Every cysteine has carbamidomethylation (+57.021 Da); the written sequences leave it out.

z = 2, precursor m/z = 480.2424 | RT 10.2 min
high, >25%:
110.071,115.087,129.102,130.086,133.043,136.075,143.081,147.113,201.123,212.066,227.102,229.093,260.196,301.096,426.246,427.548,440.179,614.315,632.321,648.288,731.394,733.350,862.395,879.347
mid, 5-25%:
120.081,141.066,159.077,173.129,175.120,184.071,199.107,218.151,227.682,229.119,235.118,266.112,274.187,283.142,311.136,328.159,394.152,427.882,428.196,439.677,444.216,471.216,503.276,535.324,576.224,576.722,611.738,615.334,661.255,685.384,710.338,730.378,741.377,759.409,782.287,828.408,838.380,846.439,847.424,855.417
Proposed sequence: NNVEQDLK
Estimated probability: 0.99
Chemical formula: C39H66N12O16
Mass error: -1.8 ppm
Share of listed intensity explained: 36%
Cleavages seen: 5 of 7
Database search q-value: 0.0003
Protein: Epidermal growth factor receptor substrate 15 (EPS15, P42566)
Location: 350-357
Organism: Homo sapiens
Observed mass: 958.470 Da
Order not fixed by the main ion series: Q5-D6
Fragment matches: y1-H2O (129.102), y1-NH3 (130.086), y1 (147.113), b2-NH3 (212.066), b2 (229.093), y2 (260.196), b3-NH3 (311.136), b3 (328.159), b4-NH3 (440.179), internal-NVEQ (471.216), y4 (503.276), y5-H2O (614.315), y5 (632.321), y6 (731.394), y7-NH3 (828.408)

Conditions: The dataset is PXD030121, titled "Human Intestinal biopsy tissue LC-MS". Taxon: Homo sapiens. Conditions of this sample: material: colon biopsy tissue; clinical group: severe ulcerative colitis; treatment: none (no infliximab history). Cleaved with trypsin. The peptide ions were fragmented by HCD; the mass spectrometer was Orbitrap Exploris 480.